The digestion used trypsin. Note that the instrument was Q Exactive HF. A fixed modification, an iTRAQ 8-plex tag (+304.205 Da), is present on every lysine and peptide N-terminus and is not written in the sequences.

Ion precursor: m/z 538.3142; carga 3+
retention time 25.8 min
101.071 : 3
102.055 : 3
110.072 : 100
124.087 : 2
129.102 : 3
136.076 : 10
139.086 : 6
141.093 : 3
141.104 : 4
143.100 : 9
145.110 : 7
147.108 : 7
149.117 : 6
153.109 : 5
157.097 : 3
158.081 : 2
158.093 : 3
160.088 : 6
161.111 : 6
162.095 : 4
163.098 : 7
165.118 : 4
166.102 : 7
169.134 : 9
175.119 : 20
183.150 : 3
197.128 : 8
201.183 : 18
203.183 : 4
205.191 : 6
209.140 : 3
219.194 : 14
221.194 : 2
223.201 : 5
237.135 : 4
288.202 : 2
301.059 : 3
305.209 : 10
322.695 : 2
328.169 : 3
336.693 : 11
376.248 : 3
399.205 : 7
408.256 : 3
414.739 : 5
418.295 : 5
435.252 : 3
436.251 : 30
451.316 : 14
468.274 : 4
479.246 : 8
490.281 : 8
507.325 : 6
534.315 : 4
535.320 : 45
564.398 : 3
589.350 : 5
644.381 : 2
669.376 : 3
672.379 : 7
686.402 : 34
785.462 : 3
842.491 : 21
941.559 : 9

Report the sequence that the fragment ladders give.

The uncharged mass of the precursor at m/z 538.3142 (3+) is 1611.921 Da.

The y series is read from the C-terminus and starts from water plus a proton (19.018):
y1 175.119: +156.101 = R
y2 288.202: +113.083 = L/I
y4 490.281: +202.079 = maybe A + M, or C + V, or T + T; order not shown
y5 589.350: +99.069 = V
y6 686.402: +97.052 = P
y7 785.462: +99.060 = V
y8 842.491: +57.029 = G
y9 941.559: +99.068 = V
Remaining mass between the last y ion and MH+: 671.37 = an unresolved gap

In the b series, reading runs from the N-terminus and begins at a proton (1.007):
b1 436.251: +435.244 = M with the terminal +304.21
b2 535.320: +99.069 = V
b3 672.379: +137.059 = H

Sequence with mass gaps: MVHVGVPV{202.079}LR. Leu and Ile weigh the same, so both are written L.

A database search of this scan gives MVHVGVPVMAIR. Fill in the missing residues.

202.079 = MA (calculated 202.078)
Whole peptide: calculated 1611.926 Da, measured 1611.921.

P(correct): 0.99
Peak identities: H immonium = 110.072, internal-VG-CO = 129.102, internal-VG = 157.097, y_1-NH3 = 158.093, internal-VP-CO = 169.134, y_1 = 175.119, internal-VP = 197.128, internal-VH-CO = 209.140, internal-VH = 237.135, y_2 = 288.202, internal-PVM = 328.169, b_3++ = 336.693, internal-PVMA = 399.205, a_1 = 408.256, b_5++ = 414.739, b_1 = 436.251, y_4 = 490.281, a_2 = 507.325, b_2 = 535.320, y_5 = 589.350, a_3 = 644.381, y_6-NH3 = 669.376, b_3 = 672.379, y_6 = 686.402, y_7 = 785.462, y_8 = 842.491, y_9 = 941.559